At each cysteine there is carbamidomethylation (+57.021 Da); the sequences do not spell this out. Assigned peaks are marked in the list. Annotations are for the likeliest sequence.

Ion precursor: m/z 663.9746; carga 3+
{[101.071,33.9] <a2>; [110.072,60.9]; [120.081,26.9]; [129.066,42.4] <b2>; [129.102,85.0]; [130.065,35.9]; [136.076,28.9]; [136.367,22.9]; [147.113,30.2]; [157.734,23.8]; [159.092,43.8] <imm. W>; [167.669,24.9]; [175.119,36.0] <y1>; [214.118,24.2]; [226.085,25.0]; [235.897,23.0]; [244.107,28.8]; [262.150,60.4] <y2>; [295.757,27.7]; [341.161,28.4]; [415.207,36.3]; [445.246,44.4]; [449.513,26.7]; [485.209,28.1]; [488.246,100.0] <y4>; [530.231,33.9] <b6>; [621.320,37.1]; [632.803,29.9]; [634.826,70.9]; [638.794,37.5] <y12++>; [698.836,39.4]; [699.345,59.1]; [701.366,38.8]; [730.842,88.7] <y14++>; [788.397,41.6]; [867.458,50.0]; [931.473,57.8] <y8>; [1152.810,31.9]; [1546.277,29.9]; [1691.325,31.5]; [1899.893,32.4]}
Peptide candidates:
1) GAAGWSPSSSGNPM(ox)AKPESR (0.90)
Molecular formula: C82H128N26O30S
Precursor error: +0.5 ppm
Cleavages seen: 7 of 19
Protein: Peroxynitrite isomerase THAP4 (THAP4, Q8WY91)
Species: Homo sapiens
Measured neutral mass: 1988.902 Da
Residues whose order the peaks leave open: G1-A2, A3-S6, P7-S8, S9-N12, P13-K16, P17-E18

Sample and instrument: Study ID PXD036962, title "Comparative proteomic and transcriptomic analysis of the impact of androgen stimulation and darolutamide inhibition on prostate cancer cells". organism=Homo sapiens. Sample conditions: strain: VCaP; material: prostate cancer cell line. Digestion: trypsin. MS instrument: Q Exactive Plus | fragmentation: HCD.